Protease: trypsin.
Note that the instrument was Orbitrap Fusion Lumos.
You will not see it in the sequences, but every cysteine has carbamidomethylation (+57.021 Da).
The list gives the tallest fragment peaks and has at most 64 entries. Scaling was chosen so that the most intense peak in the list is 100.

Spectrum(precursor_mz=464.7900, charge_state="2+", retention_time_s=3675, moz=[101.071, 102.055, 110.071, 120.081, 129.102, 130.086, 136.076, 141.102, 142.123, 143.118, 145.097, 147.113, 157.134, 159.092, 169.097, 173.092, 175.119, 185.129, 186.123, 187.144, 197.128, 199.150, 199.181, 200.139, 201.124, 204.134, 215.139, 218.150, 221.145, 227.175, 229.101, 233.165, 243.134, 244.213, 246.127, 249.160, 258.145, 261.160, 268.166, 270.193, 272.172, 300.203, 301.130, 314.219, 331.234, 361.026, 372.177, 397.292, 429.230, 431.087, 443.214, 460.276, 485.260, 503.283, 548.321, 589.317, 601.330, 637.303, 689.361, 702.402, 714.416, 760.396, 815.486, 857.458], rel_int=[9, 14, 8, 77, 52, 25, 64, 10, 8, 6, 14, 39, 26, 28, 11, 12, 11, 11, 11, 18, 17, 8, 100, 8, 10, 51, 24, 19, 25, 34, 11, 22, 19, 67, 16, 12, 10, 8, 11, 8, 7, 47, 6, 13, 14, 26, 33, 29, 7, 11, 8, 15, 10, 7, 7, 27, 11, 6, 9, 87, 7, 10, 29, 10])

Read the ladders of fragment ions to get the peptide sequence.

Precursor m/z = 464.7900, charge = 2+, neutral mass = 927.565 Da.

Here is the y series, read from the C-terminus and starting from water plus a proton (19.018):
y1 147.113: +128.095 = K
y2 218.150: +71.037 = A
y3 331.234: +113.084 = L/I
y4 460.276: +129.042 = E
y5 589.317: +129.041 = E
y6 702.402: +113.085 = L/I
y7 815.486: +113.084 = L/I
From the final y ion to the full peptide (MH+): 113.09 = L/I

Result: LLIEEIAK, 927.564 Da (calculated). The steps do not tell L from I, so the letters chosen there are not shown by the ladders.

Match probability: 99%
Peaks accounted for: 102.06 [imm. E] | 129.10 [y1-H2O+] | 130.09 [y1-NH3+] | 147.11 [y1+] | 199.18 [a2+] | 200.14 [y2-H2O+] | 201.12 [y2-NH3+] | 218.15 [y2+] | 227.18 [b2+] | 331.23 [y3+] | 372.18 [IEE internal] | 443.21 [EEIA internal] | 460.28 [y4+] | 485.26 [LIEE internal] | 589.32 [y5+] | 702.40 [y6+] | 815.49 [y7+]